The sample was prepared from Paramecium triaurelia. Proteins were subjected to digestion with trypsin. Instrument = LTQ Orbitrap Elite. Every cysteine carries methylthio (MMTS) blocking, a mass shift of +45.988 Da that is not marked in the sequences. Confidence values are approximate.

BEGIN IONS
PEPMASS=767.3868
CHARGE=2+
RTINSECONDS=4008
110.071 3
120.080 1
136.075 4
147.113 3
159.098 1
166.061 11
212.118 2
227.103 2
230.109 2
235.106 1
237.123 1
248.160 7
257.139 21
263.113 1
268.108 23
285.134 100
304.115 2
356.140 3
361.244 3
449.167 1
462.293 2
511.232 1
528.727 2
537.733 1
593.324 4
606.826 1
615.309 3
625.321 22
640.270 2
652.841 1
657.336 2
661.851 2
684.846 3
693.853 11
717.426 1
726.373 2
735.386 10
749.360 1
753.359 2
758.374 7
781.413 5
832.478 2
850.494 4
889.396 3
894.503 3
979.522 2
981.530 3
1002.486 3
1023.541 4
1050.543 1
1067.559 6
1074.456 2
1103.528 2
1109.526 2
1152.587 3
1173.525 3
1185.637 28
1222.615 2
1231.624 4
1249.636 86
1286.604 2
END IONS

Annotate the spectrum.
147.113 y(1) | 248.160 y(2) | 361.244 y(3) | 781.413 y(7) | 894.503 y(8) | 1023.541 y(9) | 1152.587 y(10) | 1249.636 y(11) | 625.321 y(11)²⁺ | 693.853 y(12)²⁺ | 285.134 b(2) | 511.232 b(4) | 640.270 b(5) | 753.359 b(6) | 1074.456 b(9) | 537.733 b(9)²⁺ | 1173.525 b(10) | 1286.604 b(11) | 1185.637 y(11)-CH4SO | 1231.624 y(11)-H2O | 593.324 y(11)-CH4SO²⁺ | 661.851 y(12)-CH4SO²⁺ | 684.846 y(12)-H2O²⁺ | 528.727 b(9)-H2O²⁺ | 1109.526 b(10)-CH4SO | 1222.615 b(11)-CH4SO | 257.139 a(2) | 735.386 parent-CH4SO²⁺ | 758.374 parent-H2O²⁺ | 227.103 int PE | 110.071 H immonium | 120.080 F immonium

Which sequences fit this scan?
FHPEEISSM[Oxidation]VLTK (confidence 99%)

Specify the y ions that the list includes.
y1, y2, y3, y7, y8, y9, y10, y11 and y12.

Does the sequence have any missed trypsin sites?
None were missed.

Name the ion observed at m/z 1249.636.
The signal at m/z 1249.636 corresponds to y(11), namely the last 11 residues (PEEISSMVLTK), charge 1+.

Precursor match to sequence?
From the calculated m/z, 767.3845, an error of +3.0 ppm follows.